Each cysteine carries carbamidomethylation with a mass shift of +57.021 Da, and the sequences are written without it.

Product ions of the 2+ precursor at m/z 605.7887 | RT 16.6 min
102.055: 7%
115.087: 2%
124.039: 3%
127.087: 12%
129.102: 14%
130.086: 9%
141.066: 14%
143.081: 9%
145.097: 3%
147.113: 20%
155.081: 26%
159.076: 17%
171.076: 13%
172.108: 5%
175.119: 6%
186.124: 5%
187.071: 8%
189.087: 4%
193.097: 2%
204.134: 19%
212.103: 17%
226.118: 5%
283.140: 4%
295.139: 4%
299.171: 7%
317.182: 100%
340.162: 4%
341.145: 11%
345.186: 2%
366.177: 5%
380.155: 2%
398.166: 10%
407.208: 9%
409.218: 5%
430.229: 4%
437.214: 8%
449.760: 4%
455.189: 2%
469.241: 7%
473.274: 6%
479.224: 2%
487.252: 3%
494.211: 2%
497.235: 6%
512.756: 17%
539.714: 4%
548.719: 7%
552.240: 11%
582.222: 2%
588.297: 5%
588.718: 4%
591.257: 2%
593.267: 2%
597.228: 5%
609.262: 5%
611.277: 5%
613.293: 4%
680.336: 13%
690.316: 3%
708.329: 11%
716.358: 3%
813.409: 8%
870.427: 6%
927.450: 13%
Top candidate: GEPGGPGADGVP(ox)GK (probable)
Modifications: oxidation on P12; Chemical formula: C50H79N15O20; Theoretical neutral mass: 1209.5626 Da; Error: +0.2 ppm; Explained intensity: 74%; Organism: Homo sapiens; Measured neutral mass: 1209.563 Da; Order not fixed by the main ion series: G1-E2, G10-V11
Marked peaks:
102.06: Imm-E
127.09: int. PG-CO
129.10: y1-H2O
130.09: y1-NH3
143.08: int. P(ox)G-CO
147.11: y1
155.08: int. PG
159.08: a2
171.08: int. P(ox)G
186.12: y2-H2O
187.07: b2
204.13: y2
212.10: int. PGG
226.12: int. PGA
283.14: int. GPGA
299.17: y3-H2O
317.18: y3
341.15: b4
366.18: int. PGGPG
380.16: b5-H2O
398.17: b5
407.21: y9 2+
437.21: int. PGGPGA
473.27: y5
497.24: int. PGADGV
512.76: y12 2+
552.24: b7
588.30: y6
716.36: y8
813.41: y9
870.43: y10
927.45: y11

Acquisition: Sample species: Homo sapiens. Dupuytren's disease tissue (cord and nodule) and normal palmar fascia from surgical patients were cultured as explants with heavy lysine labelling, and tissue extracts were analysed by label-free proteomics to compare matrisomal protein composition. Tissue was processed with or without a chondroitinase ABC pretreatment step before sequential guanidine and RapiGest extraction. The sample: material: Dupuytren's nodule explant tissue; clinical group: Dupuytren's disease. Proteolytic enzyme: trypsin. Which instrument? Q Exactive.